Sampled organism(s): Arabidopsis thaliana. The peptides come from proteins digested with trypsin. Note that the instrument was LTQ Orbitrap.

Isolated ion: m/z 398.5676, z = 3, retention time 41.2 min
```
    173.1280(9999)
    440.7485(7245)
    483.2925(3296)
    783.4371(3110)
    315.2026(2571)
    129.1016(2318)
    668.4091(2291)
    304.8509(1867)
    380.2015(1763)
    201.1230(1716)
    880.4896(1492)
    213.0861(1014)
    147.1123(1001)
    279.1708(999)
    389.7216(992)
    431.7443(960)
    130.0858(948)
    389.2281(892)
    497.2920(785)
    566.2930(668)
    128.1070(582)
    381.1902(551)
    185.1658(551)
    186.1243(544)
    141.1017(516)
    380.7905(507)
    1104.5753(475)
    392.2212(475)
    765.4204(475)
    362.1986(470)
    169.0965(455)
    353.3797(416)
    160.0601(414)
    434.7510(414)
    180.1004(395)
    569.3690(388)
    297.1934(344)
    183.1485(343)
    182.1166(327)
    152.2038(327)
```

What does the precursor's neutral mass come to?
1192.681 Da = 3 × (m/z − 1.00728).

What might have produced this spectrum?
TVLPDGKPAPAK 99%

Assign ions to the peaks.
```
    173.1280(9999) [a2]
    440.7485(7245) [y9++]
    483.2925(3296) [y5]
    783.4371(3110) [y8]
    315.2026(2571) [y3]
    129.1016(2318) [y1-H2O]
    668.4091(2291) [y7]
    304.8509(1867) [unknown]
    380.2015(1763) [unknown]
    201.1230(1716) [b2]
    880.4896(1492) [y9]
    213.0861(1014) [int PD]
    147.1123(1001) [y1]
    279.1708(999) [unknown]
    389.7216(992) [unknown]
    431.7443(960) [unknown]
    130.0858(948) [y1-NH3]
    389.2281(892) [unknown]
    497.2920(785) [y10++]
    566.2930(668) [int PDGKPA]
    128.1070(582) [unknown]
    381.1902(551) [unknown]
    185.1658(551) [unknown]
    186.1243(544) [int GK]
    141.1017(516) [int PA-CO]
    380.7905(507) [unknown]
    1104.5753(475) [unknown]
    392.2212(475) [y8++]
    765.4204(475) [y8-H2O]
    362.1986(470) [unknown]
    169.0965(455) [int PA]
    353.3797(416) [unknown]
    160.0601(414) [unknown]
    434.7510(414) [unknown]
    180.1004(395) [unknown]
    569.3690(388) [unknown]
    297.1934(344) [y3-H2O]
    183.1485(343) [unknown]
    182.1166(327) [unknown]
    152.2038(327) [unknown]
```

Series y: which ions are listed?
y1, y3, y5, y7, y8, y9 and y10.